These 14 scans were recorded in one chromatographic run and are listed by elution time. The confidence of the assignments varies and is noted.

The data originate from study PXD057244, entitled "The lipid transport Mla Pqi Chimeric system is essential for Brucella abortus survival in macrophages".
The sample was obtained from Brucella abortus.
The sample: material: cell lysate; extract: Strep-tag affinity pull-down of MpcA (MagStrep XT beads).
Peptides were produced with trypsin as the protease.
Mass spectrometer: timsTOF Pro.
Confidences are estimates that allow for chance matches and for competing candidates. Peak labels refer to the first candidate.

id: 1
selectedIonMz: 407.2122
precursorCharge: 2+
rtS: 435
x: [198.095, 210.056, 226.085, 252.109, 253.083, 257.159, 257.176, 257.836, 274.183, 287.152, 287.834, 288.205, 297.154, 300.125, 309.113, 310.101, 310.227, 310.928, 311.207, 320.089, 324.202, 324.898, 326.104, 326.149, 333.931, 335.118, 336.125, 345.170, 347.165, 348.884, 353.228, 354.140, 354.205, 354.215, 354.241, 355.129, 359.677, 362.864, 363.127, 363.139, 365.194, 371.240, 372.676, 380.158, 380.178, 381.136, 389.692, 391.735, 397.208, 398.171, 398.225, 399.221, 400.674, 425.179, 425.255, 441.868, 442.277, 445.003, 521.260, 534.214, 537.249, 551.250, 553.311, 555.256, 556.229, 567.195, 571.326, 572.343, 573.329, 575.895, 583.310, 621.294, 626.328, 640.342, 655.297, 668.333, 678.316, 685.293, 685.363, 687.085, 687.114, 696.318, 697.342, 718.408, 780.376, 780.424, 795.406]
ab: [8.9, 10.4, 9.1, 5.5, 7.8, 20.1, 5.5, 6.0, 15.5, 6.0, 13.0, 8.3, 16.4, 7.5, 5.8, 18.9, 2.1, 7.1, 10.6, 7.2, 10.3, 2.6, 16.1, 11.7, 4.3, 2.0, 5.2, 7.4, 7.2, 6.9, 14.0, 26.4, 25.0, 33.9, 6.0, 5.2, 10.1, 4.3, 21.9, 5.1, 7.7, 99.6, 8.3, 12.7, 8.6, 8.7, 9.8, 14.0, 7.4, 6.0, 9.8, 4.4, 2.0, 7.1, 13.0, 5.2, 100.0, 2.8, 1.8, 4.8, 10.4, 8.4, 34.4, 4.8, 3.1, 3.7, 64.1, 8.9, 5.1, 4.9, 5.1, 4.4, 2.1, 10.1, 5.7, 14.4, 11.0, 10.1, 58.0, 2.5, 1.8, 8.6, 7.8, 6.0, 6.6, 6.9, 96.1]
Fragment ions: y3 at 371.240 | y4 at 442.277 | y5 at 571.326 | y6 at 685.363 | y2-NH3 at 257.159 | y3-H2O at 353.228 | y3-NH3 at 354.215 | y4-NH3 at 425.255 | y5-H2O at 553.311 | y6-NH3 at 668.333 | b2-NH3 at 226.085 | b3-H2O at 354.140 | b4-H2O at 425.179 | b6-H2O at 621.294 | int EAPV at 397.208
Putative IDs:
* QNEAPVR	good
PTMs: none; Bonds covered: 4 of 6; Measured neutral mass: 812.410 Da

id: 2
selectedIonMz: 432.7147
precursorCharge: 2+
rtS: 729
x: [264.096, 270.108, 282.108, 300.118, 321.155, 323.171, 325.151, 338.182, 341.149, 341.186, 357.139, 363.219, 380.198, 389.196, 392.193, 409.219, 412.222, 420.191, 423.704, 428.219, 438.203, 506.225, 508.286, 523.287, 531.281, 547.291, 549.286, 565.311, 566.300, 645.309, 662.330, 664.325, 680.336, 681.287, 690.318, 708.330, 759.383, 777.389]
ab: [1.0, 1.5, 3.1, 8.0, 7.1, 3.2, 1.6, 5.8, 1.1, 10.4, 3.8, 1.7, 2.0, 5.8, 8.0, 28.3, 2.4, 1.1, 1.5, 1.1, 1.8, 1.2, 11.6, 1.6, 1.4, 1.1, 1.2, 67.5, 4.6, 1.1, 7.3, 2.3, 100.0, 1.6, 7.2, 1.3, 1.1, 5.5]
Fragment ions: y2 at 338.182 | y3 at 409.219 | y4 at 508.286 | y5 at 565.311 | y6 at 680.336 | y7 at 777.389 | y7++ at 389.196 | b3 at 300.118 | b4 at 357.139 | b7 at 690.318 | y2-NH3 at 321.155 | y3-NH3 at 392.193 | y6-H2O at 662.330 | y7-H2O at 759.383 | y7-H2O++ at 380.198 | b3-H2O at 282.108 | b5-H2O at 438.203 | p-H2O++ at 423.704 | int PDG at 270.108
Putative IDs:
* SPDGVAYR	firm
PTMs: none; Bonds covered: 7 of 7; Measured neutral mass: 863.415 Da

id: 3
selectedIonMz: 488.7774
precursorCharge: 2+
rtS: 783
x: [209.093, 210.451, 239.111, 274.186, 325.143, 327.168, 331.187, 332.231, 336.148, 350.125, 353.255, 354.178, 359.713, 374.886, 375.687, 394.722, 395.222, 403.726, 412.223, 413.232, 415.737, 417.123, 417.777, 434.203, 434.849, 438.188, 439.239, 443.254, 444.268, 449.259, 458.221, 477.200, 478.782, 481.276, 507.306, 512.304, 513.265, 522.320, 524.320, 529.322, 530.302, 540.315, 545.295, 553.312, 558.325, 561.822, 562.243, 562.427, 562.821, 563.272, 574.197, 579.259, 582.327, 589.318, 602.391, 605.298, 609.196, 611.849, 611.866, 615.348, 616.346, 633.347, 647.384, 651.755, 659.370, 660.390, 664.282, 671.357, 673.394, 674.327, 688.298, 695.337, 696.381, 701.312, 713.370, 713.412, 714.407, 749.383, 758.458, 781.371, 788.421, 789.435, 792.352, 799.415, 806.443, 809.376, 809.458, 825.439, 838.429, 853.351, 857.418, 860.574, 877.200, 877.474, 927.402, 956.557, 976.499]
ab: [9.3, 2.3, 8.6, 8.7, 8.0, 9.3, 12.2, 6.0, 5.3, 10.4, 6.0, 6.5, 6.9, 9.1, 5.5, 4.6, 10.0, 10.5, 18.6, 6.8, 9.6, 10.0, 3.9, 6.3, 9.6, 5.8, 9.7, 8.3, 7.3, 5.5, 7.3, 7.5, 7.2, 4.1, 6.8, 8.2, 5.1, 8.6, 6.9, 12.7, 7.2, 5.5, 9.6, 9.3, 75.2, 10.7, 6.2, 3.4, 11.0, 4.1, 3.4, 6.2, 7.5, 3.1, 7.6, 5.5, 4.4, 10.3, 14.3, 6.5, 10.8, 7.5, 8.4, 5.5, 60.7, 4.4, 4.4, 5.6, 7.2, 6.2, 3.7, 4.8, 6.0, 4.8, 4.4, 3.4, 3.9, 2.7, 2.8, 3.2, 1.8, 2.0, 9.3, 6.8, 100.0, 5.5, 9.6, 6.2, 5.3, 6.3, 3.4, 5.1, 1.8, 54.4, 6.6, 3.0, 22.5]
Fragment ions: y3 at 332.231 | y5 at 558.325 | y6 at 659.370 | y7 at 806.443 | y7++ at 403.726 | y8 at 877.474 | y8++ at 439.239 | y4-H2O at 443.254 | y5-H2O at 540.315 | y7-H2O at 788.421 | y7-H2O++ at 394.722
Putative IDs:
* VAFTPEGKK	firm
PTMs: none; Bonds covered: 5 of 8; Measured neutral mass: 975.540 Da

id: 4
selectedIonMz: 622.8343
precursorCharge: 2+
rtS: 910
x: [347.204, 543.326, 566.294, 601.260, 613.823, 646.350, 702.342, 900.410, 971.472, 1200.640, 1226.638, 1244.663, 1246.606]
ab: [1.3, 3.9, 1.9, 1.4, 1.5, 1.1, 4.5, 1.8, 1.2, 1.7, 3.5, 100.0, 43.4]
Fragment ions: y5 at 543.326 | b6 at 702.342 | b9 at 971.472 | p-H2O++ at 613.823 | p at 1244.663
Putative IDs:
* RSTLEDTPAVR	tentative
Measured neutral mass: 1243.654 Da

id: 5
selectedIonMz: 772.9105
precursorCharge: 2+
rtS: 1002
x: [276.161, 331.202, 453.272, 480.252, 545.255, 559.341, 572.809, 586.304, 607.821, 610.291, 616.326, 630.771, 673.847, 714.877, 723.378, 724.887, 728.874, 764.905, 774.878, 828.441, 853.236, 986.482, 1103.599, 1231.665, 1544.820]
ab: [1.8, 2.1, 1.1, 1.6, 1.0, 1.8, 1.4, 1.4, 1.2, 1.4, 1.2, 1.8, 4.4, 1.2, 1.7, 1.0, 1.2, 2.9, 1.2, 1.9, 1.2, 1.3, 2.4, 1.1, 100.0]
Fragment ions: y5 at 559.341 | y10 at 1103.599 | y11 at 1231.665 | y11++ at 616.326 | y12++ at 673.847 | y13++ at 723.378 | b9 at 986.482 | y11-NH3++ at 607.821 | y13-NH3++ at 714.877 | p at 1544.820
Putative IDs:
* VVDQETGKEIVAEK	good
PTMs: none; Bonds covered: 5 of 13; Measured neutral mass: 1543.806 Da

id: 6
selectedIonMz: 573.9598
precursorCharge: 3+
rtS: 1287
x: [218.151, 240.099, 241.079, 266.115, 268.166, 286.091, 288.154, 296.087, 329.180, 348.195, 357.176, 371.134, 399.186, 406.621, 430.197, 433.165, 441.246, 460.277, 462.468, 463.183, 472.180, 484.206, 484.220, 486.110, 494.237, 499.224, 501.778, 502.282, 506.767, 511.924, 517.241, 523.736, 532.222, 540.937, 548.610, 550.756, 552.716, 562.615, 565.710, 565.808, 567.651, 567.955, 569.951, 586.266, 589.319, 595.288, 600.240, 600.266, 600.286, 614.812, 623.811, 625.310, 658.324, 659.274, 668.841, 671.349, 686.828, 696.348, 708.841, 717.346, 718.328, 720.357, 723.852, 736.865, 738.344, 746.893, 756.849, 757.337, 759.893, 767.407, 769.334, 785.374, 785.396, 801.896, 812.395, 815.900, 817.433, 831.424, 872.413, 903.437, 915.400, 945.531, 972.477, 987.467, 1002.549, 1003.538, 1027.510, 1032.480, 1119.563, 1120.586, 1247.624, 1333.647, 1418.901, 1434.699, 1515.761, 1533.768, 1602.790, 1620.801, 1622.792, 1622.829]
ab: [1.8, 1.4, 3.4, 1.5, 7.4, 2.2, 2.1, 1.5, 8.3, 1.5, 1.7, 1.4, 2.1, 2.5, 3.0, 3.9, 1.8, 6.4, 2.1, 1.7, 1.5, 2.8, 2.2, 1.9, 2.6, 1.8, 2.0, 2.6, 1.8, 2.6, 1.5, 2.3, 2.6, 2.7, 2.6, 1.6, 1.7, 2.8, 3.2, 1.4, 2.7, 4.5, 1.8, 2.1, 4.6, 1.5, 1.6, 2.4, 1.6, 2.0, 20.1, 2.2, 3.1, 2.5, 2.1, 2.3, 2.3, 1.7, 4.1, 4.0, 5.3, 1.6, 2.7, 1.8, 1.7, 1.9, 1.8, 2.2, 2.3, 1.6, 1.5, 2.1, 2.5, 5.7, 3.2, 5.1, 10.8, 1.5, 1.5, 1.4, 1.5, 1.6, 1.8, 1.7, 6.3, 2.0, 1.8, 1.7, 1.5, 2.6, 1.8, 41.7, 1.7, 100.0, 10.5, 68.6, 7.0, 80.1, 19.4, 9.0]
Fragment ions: y2 at 218.151 | y4 at 460.277 | y5 at 589.319 | y7 at 817.433 | y8 at 945.531 | y9 at 1002.549 | y9++ at 501.778 | y11++ at 623.811 | y12 at 1333.647 | y13 at 1434.699 | y14 at 1533.768 | y14+++ at 511.924 | y15 at 1620.801 | y15+++ at 540.937 | b7 at 718.328 | b9 at 903.437 | y3-H2O at 329.180 | y11-H2O++ at 614.812 | y12-H2O++ at 658.324 | y13-H2O++ at 708.841 | y14-H2O at 1515.761 | y15-H2O at 1602.790 | y15-H2O++ at 801.896 | b3-H2O at 268.166 | b8-H2O at 757.337 | p-H2O+++ at 567.955 | int SVT at 288.154 | int EDGK at 430.197 | y9++ 13C at 502.282
Putative IDs:
* VSVTSEDGKVEEIEAK	firm
PTMs: none; Bonds covered: 11 of 15; Measured neutral mass: 1718.858 Da

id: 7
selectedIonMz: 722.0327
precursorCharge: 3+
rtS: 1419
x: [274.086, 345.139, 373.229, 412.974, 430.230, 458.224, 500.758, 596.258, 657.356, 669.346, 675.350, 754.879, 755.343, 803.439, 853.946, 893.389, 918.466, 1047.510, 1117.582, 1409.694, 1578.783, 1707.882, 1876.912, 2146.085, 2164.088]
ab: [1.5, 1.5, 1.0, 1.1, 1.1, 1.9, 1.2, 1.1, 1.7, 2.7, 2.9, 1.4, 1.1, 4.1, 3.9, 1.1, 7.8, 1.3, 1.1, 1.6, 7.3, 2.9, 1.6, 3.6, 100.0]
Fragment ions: y6 at 675.350 | y7 at 803.439 | y8 at 918.466 | y9 at 1047.510 | y14 at 1578.783 | y15++ at 853.946 | y18+++ at 669.346 | b4 at 345.139 | b5 at 458.224 | b7 at 657.356 | b11 at 1117.582 | b18 at 1876.912 | b10-H2O++ at 500.758 | a5 at 430.230 | p at 2164.088
Putative IDs:
* SADALKAPTYVEDKNSGELR	good
PTMs: none; Bonds covered: 10 of 19; Measured neutral mass: 2163.076 Da

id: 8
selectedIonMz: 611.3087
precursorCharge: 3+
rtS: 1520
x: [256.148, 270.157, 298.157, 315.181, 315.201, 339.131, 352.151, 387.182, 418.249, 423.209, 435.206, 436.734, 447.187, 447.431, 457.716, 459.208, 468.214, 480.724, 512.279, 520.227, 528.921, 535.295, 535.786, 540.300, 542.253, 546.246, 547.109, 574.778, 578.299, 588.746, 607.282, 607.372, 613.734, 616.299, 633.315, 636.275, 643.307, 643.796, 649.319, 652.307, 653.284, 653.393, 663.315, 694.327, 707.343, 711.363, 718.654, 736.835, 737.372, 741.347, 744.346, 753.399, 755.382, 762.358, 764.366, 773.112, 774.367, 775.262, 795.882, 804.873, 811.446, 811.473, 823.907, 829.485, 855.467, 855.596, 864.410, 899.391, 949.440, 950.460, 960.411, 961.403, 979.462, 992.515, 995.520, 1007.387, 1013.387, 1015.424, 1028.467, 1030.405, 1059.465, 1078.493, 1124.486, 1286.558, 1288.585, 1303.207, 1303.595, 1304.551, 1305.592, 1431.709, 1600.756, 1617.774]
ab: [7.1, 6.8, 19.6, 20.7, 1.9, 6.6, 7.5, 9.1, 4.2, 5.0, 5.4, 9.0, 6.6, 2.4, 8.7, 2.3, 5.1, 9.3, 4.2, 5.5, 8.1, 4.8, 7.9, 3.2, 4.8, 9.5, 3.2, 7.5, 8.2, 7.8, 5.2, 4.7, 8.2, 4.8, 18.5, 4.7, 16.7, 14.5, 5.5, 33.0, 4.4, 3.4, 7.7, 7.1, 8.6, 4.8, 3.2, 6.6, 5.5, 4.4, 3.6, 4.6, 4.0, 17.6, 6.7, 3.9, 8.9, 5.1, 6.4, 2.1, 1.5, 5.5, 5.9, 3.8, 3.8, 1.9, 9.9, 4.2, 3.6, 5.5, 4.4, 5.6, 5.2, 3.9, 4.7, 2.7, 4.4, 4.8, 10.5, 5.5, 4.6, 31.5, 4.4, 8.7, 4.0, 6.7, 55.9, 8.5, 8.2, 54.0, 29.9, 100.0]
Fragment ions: y4 at 520.227 | y5 at 633.315 | y6 at 762.358 | y9 at 1078.493 | y11 at 1303.595 | y11++ at 652.307 | y12 at 1431.709 | y13 at 1617.774 | b7 at 855.467 | b9++ at 535.786 | y3-H2O at 387.182 | y6-H2O at 744.346 | y8-NH3 at 960.411 | y11-NH3 at 1286.558 | y11-H2O++ at 643.307 | y11-NH3++ at 643.796 | y12-H2O++ at 707.343 | y13-NH3 at 1600.756 | b4-NH3 at 512.279 | int WK at 315.181 | int TELD at 459.208
Putative IDs:
* TIWKPQTNTELDEEK	firm
PTMs: none; Bonds covered: 8 of 14; Measured neutral mass: 1830.904 Da

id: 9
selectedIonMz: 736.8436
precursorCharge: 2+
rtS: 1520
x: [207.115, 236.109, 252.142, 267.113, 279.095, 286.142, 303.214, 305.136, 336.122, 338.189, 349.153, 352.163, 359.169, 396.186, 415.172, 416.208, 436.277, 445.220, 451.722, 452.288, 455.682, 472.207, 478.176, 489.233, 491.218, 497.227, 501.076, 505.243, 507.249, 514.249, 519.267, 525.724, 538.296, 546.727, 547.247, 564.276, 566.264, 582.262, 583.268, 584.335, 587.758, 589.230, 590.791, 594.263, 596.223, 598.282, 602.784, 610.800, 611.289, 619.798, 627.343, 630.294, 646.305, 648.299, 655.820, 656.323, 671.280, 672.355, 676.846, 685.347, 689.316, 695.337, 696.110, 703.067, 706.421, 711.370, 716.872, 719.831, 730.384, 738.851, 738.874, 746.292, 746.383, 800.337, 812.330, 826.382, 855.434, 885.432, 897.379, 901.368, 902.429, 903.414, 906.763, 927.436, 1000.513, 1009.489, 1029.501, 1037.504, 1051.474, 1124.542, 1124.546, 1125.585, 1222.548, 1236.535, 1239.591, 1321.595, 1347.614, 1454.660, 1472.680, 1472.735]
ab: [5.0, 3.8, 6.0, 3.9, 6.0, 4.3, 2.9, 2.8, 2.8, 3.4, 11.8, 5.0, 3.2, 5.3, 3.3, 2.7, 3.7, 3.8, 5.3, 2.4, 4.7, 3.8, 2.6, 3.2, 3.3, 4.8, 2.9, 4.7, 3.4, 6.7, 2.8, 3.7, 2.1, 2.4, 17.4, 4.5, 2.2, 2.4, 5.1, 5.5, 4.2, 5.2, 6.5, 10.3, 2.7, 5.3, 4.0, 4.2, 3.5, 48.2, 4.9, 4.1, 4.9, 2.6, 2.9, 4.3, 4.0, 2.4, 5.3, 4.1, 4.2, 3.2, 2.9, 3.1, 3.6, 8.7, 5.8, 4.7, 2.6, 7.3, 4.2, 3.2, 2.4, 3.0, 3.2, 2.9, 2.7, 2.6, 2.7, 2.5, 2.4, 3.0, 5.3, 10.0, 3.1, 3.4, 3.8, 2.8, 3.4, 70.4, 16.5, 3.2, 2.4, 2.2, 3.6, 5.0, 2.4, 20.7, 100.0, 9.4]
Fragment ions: y2 at 303.214 | y8++ at 514.249 | y9 at 1124.542 | y10++ at 619.798 | b3 at 349.153 | b5 at 547.247 | b6 at 648.299 | y8-H2O++ at 505.243 | y10-NH3++ at 611.289 | y11-H2O++ at 646.305 | b6-H2O at 630.294 | a2 at 207.115 | p at 1472.680
Putative IDs:
* YANPTTDMFEKR	firm
PTMs: none; Bonds covered: 6 of 11; Measured neutral mass: 1471.673 Da

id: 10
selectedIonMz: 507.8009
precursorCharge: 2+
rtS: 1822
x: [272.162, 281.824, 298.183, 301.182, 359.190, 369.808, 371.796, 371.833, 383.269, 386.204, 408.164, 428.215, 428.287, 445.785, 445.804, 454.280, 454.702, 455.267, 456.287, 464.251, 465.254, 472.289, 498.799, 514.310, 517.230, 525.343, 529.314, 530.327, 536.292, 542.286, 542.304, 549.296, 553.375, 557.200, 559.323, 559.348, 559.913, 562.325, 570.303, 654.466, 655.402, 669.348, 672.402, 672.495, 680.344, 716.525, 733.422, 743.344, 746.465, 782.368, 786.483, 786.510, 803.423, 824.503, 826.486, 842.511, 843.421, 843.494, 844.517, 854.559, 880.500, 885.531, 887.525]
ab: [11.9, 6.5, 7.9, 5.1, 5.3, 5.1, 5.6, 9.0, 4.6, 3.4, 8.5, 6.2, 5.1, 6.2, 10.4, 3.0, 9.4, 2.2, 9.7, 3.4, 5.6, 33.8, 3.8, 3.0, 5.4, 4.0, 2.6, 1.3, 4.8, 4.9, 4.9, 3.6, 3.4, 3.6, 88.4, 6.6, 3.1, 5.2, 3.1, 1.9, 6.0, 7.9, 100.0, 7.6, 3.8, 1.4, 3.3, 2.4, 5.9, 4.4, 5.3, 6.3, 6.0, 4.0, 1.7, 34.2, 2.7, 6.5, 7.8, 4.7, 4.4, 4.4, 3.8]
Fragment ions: y4 at 472.289 | y5 at 559.323 | y6 at 672.402 | y8 at 842.511 | b5 at 456.287 | y4-H2O at 454.280 | y4-NH3 at 455.267 | y8-H2O at 824.503 | a5 at 428.287 | p-H2O++ at 498.799 | int TGL at 272.162
Putative IDs:
* ATGLLSPSLR	good
PTMs: none; Bonds covered: 4 of 9; Measured neutral mass: 1013.587 Da

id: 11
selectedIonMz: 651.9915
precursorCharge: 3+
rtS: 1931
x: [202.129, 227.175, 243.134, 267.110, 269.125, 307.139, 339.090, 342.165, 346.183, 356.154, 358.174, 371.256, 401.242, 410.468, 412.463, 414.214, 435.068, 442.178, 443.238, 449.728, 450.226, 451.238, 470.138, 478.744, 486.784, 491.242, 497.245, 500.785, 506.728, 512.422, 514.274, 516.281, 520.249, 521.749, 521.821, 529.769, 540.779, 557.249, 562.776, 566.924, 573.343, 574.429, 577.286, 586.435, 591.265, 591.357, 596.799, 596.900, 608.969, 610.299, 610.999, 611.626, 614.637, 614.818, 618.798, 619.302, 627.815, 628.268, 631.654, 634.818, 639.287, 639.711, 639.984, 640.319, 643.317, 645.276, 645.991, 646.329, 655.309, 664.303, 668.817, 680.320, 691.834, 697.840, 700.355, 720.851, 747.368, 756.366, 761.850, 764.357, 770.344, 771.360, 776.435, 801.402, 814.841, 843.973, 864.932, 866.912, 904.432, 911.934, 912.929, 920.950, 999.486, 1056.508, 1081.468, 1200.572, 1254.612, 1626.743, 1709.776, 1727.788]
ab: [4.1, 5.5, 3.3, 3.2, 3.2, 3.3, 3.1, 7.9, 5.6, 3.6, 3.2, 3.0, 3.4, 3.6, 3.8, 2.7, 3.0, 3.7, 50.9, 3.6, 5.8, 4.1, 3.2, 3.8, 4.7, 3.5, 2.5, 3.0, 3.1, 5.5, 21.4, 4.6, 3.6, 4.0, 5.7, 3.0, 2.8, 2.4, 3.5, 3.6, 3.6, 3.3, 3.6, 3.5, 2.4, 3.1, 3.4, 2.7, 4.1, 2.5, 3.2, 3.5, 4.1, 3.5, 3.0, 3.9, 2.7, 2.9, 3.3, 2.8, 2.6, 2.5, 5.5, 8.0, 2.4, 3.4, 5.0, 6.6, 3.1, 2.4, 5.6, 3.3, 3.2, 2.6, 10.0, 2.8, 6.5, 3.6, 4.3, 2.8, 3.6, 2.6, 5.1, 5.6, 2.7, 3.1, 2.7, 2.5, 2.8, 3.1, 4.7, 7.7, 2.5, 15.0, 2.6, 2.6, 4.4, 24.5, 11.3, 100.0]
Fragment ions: y3 at 346.183 | y4 at 443.238 | y5 at 514.274 | y6 at 700.355 | y7 at 801.402 | y8++ at 449.728 | y15 at 1626.743 | y16 at 1727.788 | y17++ at 920.950 | b2 at 227.175 | b9 at 999.486 | b10 at 1056.508 | b11++ at 577.286 | b12 at 1254.612 | b12++ at 627.815 | b13++ at 720.851 | b14++ at 756.366 | y5-NH3 at 497.245 | y6-NH3++ at 342.165 | y11-NH3++ at 591.265 | y14-NH3++ at 761.850 | y16-H2O at 1709.776 | y17-H2O++ at 911.934 | b9-H2O++ at 491.242 | b10-NH3++ at 520.249 | b12-H2O++ at 618.798 | b12-NH3++ at 619.302 | b14-H2O++ at 747.368 | p-H2O+++ at 645.991 | int PNG at 269.125 | p-H2O+++ 13C at 646.329
Putative IDs:
* LLTSGFHNEGPTWAPNGR	firm
PTMs: none; Bonds covered: 10 of 17; Measured neutral mass: 1952.953 Da

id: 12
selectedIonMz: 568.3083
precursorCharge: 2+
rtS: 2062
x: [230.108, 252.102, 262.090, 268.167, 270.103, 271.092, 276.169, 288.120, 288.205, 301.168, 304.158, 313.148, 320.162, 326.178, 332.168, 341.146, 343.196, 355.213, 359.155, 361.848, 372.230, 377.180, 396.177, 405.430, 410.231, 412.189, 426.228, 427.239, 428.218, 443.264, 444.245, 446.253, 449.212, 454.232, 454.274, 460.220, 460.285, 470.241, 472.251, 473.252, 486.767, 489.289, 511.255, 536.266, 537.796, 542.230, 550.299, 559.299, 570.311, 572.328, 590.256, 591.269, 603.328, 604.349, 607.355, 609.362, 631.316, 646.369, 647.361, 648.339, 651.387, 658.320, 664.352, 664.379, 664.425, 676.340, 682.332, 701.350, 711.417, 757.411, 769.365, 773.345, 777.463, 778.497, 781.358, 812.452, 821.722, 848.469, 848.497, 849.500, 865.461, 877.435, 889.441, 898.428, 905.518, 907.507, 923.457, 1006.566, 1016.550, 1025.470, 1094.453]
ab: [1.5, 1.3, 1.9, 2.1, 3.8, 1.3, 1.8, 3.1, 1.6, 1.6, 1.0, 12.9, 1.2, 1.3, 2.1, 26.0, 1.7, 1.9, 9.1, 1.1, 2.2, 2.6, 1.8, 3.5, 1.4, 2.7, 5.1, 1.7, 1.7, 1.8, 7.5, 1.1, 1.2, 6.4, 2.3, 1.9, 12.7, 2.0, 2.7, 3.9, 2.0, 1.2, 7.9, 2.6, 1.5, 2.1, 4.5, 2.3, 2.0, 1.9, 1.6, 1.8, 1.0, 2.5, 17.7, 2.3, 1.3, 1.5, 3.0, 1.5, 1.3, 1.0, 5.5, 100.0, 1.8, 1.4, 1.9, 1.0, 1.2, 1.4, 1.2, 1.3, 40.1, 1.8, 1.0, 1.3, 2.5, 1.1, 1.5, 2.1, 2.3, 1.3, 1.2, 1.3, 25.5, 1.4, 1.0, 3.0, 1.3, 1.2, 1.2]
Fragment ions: y2 at 288.205 | y4 at 460.285 | y5 at 607.355 | y6 at 664.379 | y7 at 777.463 | y8 at 848.497 | y9 at 905.518 | y10 at 1006.566 | b3 at 288.120 | b4 at 359.155 | b7 at 676.340 | y3-NH3 at 372.230 | y4-NH3 at 443.264 | y6-H2O at 646.369 | y6-NH3 at 647.361 | b3-H2O at 270.103 | b4-H2O at 341.146 | b5-H2O at 454.232 | b6-H2O at 511.255 | b7-H2O at 658.320 | p-H2O++ at 559.299 | int FAT at 320.162 | int TGAI at 343.196 | int GFAT at 377.180
Putative IDs:
* ETGAIGFATLR	firm
PTMs: none; Bonds covered: 8 of 10; Measured neutral mass: 1134.602 Da

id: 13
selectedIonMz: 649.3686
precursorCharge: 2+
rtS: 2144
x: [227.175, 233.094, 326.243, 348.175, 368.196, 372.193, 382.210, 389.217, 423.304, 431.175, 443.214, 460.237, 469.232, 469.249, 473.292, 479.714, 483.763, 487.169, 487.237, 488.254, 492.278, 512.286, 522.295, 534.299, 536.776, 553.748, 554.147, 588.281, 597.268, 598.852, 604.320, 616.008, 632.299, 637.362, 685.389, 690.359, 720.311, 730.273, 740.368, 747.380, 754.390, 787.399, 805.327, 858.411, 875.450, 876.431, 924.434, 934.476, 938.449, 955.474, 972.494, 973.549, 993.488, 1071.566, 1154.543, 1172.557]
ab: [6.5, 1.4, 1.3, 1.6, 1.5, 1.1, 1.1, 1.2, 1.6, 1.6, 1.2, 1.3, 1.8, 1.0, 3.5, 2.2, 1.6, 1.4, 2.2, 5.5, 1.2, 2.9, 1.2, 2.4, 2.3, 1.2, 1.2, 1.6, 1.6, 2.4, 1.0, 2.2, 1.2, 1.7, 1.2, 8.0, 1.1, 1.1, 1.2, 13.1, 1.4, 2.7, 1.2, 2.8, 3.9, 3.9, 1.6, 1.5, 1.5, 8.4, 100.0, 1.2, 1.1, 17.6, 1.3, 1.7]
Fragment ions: y6 at 690.359 | y7 at 747.380 | y8 at 875.450 | y9 at 972.494 | y10 at 1071.566 | b2 at 227.175 | b3 at 326.243 | b4 at 423.304 | y8-NH3 at 858.411 | y9-NH3 at 955.474 | int VPQG at 382.210
Putative IDs:
* IIVPQGSMLSPR	good
PTMs: none; Bonds covered: 5 of 11; Measured neutral mass: 1296.723 Da

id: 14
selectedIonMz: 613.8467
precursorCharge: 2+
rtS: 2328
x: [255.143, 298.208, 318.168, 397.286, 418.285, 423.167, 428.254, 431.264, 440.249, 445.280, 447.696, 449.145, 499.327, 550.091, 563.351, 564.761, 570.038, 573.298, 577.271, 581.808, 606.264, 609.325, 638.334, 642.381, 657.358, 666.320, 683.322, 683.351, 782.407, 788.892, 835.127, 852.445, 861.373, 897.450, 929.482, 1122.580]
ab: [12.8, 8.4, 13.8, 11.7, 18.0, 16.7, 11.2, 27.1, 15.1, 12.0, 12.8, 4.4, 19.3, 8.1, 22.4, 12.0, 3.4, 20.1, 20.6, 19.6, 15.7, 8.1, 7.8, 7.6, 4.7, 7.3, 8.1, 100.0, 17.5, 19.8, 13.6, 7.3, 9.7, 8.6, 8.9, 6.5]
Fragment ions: y6 at 683.351 | y7 at 782.407 | y8 at 929.482 | b3 at 298.208 | b4 at 445.280 | y6-NH3 at 666.320 | int ALFV at 431.264
Putative IDs:
* LALFVPPENAR	good
PTMs: none; Bonds covered: 3 of 10; Measured neutral mass: 1225.679 Da